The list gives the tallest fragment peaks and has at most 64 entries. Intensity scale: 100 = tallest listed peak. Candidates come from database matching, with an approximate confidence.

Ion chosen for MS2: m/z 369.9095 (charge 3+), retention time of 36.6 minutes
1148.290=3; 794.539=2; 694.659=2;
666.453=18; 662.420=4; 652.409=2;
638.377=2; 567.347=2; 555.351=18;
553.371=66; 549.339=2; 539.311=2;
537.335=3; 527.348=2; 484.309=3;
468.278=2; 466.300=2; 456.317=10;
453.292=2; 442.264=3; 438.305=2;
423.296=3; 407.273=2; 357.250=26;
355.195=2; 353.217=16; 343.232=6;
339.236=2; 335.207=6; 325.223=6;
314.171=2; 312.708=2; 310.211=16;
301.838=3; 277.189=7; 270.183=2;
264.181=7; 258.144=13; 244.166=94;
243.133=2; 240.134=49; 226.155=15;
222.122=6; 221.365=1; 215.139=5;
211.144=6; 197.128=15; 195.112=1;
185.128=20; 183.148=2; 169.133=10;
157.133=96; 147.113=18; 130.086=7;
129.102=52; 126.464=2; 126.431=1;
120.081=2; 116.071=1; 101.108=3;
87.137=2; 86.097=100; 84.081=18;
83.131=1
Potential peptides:
  AIEKIPVLPK | 0.99
Mods: none; Calculated monoisotopic mass: 1106.7063 Da; Precursor mass error: +0.3 ppm; Explained intensity: 89%; Bonds covered: 8 of 9; Source protein: Uncharacterized protein (SMACR_02856, A0A8S8ZPR3); Protein's organism: Sordaria macrospora
Ions assigned:
1148.290=3 unknown; 794.539=2 unknown; 694.659=2 unknown;
666.453=18 y6; 662.420=4 unknown; 652.409=2 b6;
638.377=2 unknown; 567.347=2 unknown; 555.351=18 b5;
553.371=66 y5; 549.339=2 unknown; 539.311=2 unknown;
537.335=3 b5-H2O; 527.348=2 unknown; 484.309=3 internal IEKI;
468.278=2 internal EKIP; 466.300=2 unknown; 456.317=10 y4;
453.292=2 y8-H2O²⁺; 442.264=3 b4; 438.305=2 y4-H2O;
423.296=3 internal IPVL; 407.273=2 unknown; 357.250=26 y3;
355.195=2 unknown; 353.217=16 unknown; 343.232=6 unknown;
339.236=2 y3-H2O; 335.207=6 unknown; 325.223=6 unknown;
314.171=2 b3; 312.708=2 unknown; 310.211=16 internal IPV;
301.838=3 unknown; 277.189=7 y5²⁺; 270.183=2 unknown;
264.181=7 unknown; 258.144=13 internal EK; 244.166=94 y2;
243.133=2 internal IE; 240.134=49 internal EK-H2O; 226.155=15 y2-H2O;
222.122=6 unknown; 221.365=1 unknown; 215.139=5 internal IE-CO;
211.144=6 internal IP; 197.128=15 internal PV; 195.112=1 unknown;
185.128=20 b2; 183.148=2 internal IP-CO; 169.133=10 internal PV-CO;
157.133=96 a2; 147.113=18 y1; 130.086=7 y1-NH3;
129.102=52 y1-H2O; 126.464=2 unknown; 126.431=1 unknown;
120.081=2 unknown; 116.071=1 unknown; 101.108=3 immonium K;
87.137=2 unknown; 86.097=100 immonium L/I; 84.081=18 immonium K-NH3;
83.131=1 unknown

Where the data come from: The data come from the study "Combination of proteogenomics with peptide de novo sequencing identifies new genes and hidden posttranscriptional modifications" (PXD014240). The biological source of the sample is Sordaria macrospora. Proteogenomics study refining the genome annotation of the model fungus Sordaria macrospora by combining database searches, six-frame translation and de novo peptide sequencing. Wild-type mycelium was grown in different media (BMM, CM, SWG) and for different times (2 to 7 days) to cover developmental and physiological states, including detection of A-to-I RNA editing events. Experimental condition: strain: R19027 (wild type); genotype: wild type; genome: PRJNA391581; material: mycelium; time: 7 days; medium: BMM liquid medium; method: trypsin digestion, pH 8. The protease used was trypsin.